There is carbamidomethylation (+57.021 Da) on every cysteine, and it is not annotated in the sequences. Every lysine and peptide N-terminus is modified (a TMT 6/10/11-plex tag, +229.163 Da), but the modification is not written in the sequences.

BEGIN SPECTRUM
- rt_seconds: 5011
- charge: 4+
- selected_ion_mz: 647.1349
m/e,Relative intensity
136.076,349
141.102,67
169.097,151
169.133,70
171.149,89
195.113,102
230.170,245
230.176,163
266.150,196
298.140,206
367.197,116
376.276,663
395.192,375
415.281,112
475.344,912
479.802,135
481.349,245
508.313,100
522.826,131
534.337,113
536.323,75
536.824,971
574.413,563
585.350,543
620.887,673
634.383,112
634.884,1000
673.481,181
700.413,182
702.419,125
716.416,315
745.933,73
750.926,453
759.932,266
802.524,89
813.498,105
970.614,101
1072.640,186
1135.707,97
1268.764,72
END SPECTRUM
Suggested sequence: KLEEGGPVYSPPAEVVVK - secure, 99%
Formula: C111[13C]12H200N23[15N]3O33 | Theoretical neutral mass: 2584.5085 Da | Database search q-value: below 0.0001 | Organism: Homo sapiens | Measured neutral mass: 2584.510 Da
Peak labels: imm Y 136.076, internal-PA-CO 141.102, internal-PA 169.097, internal-PP 195.113, tag ion 230.170, internal-PPA 266.150, internal-PAE 298.140, y1 376.276, internal-PPAE 395.192, b3^2+ 415.281, y2 475.344, b4^2+ 479.802, b5^2+ 508.313, y8^2+ 534.337, b6^2+ 536.824, y3 574.413, b7^2+ 585.350, b8^2+ 634.884, y4 673.481, b9^2+ 716.416, b10-H2O^2+ 750.926, b10^2+ 759.932, y5 802.524, y7 970.614, b6 1072.640, b8 1268.764

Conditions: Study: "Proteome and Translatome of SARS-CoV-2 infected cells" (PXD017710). Sample from Homo sapiens. Conditions of this sample: run type: fraction series; material: cells; fraction: 4. Proteins were digested with trypsin. The peptide ions were fragmented by HCD; the mass spectrometer was Q Exactive HF.